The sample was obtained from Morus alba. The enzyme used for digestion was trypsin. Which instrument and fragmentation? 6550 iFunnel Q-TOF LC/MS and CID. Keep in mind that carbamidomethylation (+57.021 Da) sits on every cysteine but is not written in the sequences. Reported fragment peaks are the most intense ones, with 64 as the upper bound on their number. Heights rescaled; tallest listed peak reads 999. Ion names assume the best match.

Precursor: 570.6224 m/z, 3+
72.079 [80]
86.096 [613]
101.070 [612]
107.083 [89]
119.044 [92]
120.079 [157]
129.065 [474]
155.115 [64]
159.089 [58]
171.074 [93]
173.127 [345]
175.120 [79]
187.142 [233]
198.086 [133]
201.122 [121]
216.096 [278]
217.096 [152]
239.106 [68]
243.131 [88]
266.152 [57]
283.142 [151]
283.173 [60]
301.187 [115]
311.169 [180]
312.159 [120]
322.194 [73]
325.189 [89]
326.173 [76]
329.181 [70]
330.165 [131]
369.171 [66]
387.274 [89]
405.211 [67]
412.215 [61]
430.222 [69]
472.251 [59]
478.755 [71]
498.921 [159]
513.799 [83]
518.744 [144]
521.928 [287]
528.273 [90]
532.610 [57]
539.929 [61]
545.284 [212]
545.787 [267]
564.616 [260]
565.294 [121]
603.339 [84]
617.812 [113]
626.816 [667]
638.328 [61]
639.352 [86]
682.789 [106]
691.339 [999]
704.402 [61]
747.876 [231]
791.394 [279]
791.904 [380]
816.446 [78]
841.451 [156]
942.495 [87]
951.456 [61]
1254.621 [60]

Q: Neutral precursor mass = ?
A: 1708.845 Da, which is the difference m/z − 1.00728 multiplied by 3.

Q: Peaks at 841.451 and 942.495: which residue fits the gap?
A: The residue mass of threonine (T) is 101.048, which matches the gap of 101.044.

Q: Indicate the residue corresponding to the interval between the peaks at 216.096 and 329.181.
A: The gap amounts to 113.085; the matching residue is leucine or isoleucine (L/I) at residue mass 113.084.

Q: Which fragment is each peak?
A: 175.120 y1 +R | 387.274 y3 +LV | 603.339 y5 +TD | 841.451 y7 +TH | 942.495 y8 +T | 545.284 y9²⁺ +F | 626.816 y10²⁺ +Y | 691.339 y11²⁺ +E | 747.876 y12²⁺ +L | 498.921 y12³⁺ | 791.394 y13²⁺ +S | 129.065 b2 +GA | 216.096 b3 +S | 329.181 b4 +L | 412.215 y7-H2O²⁺ | 617.812 y10-H2O²⁺ | 198.086 b3-H2O | 311.169 b4-H2O | 101.070 a2 | 301.187 a4 | 564.616 parent-H2O³⁺ | 173.127 int SL-CO | 201.122 int SL | 243.131 int LE | 330.165 int SLE | 72.079 imm V | 86.096 imm L/I | 120.079 imm F | 545.787 y9²⁺ 13C

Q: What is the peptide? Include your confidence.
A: GASLEYFTTHTDLVR
Confidence in the match: very strong